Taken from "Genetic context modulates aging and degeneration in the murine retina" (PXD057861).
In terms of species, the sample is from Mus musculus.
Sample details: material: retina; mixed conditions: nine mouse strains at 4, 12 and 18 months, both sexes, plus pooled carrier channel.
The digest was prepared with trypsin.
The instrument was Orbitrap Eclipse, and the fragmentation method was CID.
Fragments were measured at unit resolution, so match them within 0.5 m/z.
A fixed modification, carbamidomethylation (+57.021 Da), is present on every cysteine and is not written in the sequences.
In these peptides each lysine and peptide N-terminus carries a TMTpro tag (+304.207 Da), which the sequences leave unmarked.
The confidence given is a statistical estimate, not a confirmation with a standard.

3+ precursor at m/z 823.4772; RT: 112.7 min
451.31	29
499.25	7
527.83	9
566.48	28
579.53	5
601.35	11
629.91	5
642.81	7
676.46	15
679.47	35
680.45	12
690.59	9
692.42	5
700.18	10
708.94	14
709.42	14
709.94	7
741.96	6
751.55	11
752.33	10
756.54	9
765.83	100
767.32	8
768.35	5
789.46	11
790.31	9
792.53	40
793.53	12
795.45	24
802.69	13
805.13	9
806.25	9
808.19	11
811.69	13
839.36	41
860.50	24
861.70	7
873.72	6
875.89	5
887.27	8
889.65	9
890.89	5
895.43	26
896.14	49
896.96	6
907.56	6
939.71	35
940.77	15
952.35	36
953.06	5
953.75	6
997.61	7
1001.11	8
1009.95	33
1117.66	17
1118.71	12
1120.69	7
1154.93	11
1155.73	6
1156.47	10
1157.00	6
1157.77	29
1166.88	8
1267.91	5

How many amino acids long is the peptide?
Length: 17 residues.

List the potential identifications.
TANVVAHGFTNLFILDK (99%)

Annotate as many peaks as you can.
[(451.31, "y1"), (499.25, "b7 2+"), (527.83, "b8 2+"), (566.48, "y2"), (601.35, "b9 2+"), (679.47, "y3"), (680.45, "y3 isotope"), (708.94, "b11 2+"), (756.54, "b12-H2O 2+"), (765.83, "b12 2+"), (789.46, "b5"), (792.53, "y4"), (793.53, "y4 isotope"), (805.13, "y11 2+"), (839.36, "b13 2+"), (860.50, "b6"), (895.43, "b14 2+"), (939.71, "y14 2+ or y5"), (952.35, "b15 2+"), (997.61, "b7"), (1009.95, "b16 2+"), (1267.91, "y8")]

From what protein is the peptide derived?
Cyclic nucleotide-gated channel beta-1 (Cngb1, E1AZ71), residues 1119 to 1135.